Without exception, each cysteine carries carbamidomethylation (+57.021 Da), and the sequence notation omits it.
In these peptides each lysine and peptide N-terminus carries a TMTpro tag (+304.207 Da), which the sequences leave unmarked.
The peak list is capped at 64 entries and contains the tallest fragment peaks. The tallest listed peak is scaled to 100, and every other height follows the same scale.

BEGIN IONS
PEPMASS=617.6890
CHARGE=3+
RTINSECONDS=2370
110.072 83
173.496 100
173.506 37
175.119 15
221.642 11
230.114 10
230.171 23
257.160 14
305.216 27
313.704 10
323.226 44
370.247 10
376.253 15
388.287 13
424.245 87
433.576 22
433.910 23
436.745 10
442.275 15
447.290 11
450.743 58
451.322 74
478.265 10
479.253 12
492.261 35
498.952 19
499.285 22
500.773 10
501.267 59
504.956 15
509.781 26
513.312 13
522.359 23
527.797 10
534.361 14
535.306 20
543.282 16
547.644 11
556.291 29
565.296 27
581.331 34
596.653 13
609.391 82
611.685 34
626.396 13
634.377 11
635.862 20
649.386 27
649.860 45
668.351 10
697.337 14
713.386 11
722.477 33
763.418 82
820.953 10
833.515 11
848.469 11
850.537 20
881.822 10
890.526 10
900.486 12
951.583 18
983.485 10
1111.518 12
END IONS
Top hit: ETVEHTQISAK
Chance of being right: 99%
Molecular formula: C68[13C]14H137N17[15N]4O26
Cleavages seen: 9 of 10
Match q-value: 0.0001
Source protein: Membrane-associated guanylate kinase, WW and PDZ domain-containing protein 3 (Magi3, Q9EQJ9)
Protein positions: 1394-1404
Measured neutral mass: 1850.045 Da
Stretches of unproven order: E1-T2
Peak annotations: [(110.072, "imm(H)"), (609.391, "y3"), (763.418, "b4"), (451.322, "y1"), (501.267, "b6 2+"), (450.743, "b5 2+"), (492.261, "b6-H2O 2+"), (611.685, "p-H2O 3+"), (722.477, "y4"), (556.291, "b7-H2O 2+"), (305.216, "whole tag"), (565.296, "b7 2+"), (522.359, "y2"), (850.537, "y5"), (535.306, "b2"), (951.583, "y6"), (900.486, "b5"), (634.377, "b3"), (833.515, "y5-NH3"), (230.114, "internal TQ")]

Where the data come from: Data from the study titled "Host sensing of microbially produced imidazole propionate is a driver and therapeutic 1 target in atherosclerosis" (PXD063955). organism=Mus musculus. Digestion of the proteins employed trypsin. The measurements used Orbitrap Fusion as the mass spectrometer and HCD for fragmentation.